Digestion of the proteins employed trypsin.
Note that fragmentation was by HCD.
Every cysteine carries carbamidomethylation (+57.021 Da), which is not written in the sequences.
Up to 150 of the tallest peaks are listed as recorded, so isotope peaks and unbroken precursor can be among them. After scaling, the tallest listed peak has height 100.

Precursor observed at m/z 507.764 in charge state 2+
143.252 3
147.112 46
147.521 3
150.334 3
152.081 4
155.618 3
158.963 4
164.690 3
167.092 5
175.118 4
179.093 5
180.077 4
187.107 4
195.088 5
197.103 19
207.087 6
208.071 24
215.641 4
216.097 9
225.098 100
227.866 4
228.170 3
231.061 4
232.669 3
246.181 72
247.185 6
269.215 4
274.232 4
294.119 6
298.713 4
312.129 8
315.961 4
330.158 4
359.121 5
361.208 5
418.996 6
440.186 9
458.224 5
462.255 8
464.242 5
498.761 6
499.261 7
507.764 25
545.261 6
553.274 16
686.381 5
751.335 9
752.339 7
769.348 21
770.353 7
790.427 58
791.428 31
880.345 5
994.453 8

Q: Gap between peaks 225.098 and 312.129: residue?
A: Measured gap 87.031 versus residue mass 87.032: a match to serine (S).

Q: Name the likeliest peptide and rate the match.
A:
- SHSQITDVK (prob. 99%)

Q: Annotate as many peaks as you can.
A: 147.11 (y1); 246.18 (y2); 361.21 (y3); 462.26 (y4); 790.43 (y7); 464.24 (y8^2); 225.10 (b2); 312.13 (b3); 440.19 (b4); 553.27 (b5); 769.35 (b7); 228.17 (y2-H2O); 207.09 (b2-H2O); 294.12 (b3-H2O); 751.34 (b7-H2O); 197.10 (a2); 498.76 (precursor-H2O^2); 507.76 (precursor^2); 216.10 (internal SQ); 458.22 (internal QITD); 247.19 (y2 13C); 499.26 (precursor-H2O^2 13C); 752.34 (b7-H2O 13C); 770.35 (b7 13C); 791.43 (y7 13C)

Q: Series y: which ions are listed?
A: y1, y2, y3, y4, y7 and y8.

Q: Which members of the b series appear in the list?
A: b2, b3, b4, b5 and b7.